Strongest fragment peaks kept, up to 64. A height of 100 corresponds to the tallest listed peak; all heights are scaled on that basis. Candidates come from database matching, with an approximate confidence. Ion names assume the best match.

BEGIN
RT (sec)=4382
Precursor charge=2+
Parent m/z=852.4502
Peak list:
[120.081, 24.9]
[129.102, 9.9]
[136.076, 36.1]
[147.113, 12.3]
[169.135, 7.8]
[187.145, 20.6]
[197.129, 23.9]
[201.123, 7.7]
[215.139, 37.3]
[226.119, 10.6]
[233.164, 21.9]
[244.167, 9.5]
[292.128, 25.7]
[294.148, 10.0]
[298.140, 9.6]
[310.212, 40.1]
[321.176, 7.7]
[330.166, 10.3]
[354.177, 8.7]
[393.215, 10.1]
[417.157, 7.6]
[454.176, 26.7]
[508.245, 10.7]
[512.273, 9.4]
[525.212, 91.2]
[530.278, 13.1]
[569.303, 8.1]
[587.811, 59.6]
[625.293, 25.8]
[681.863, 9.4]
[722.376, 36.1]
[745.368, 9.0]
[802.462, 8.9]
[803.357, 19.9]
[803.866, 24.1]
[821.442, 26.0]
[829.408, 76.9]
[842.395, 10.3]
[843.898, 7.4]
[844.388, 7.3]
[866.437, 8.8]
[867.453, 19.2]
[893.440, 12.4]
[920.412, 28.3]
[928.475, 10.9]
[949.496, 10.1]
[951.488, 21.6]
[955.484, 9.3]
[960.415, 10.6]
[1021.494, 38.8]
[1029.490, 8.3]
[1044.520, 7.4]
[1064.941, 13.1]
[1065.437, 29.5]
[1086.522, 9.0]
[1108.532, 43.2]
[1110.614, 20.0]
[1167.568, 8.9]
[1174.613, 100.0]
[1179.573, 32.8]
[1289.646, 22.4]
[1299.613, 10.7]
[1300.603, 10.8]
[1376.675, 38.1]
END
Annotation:
* 129.102 = y1-18
* 147.113 = y1
* 187.145 = a2
* 197.129 = b2-18
* 215.139 = b2
* 294.148 = y2
* 310.212 = b3-18
* 330.166 = internal TLD
* 354.177 = internal PQQ
* 393.215 = y3
* 508.245 = y4
* 512.273 = b5-18
* 530.278 = b5
* 587.811 = y10^2+
* 722.376 = y6
* 821.442 = y7
* 949.496 = y8
* 1110.614 = y10-64
* 1174.613 = y10
* 1289.646 = y11
* 1376.675 = y12
Peptide: LTLSDPQQVTLDVM(ox)K, almost certain, 99%
Modifications: oxidation on M14; Molecular formula: C73H126N18O26S; Theoretical neutral mass: 1702.8811 Da; Precursor error: +2.8 ppm; Explained intensity: 39%; Protein match: Lysine-specific demethylase 5A (KDM5A, P29375); Protein positions: 909-923; Neutral mass: 1702.886 Da

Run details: Organism: Homo sapiens. Conditions of this sample: strain: U2OS; treatment: hydroxyurea; time: 2 h; extract: His10-SUMO-2 conjugate purification (denaturing). Protein digestion was performed with trypsin. For these spectra the fragmentation method was HCD.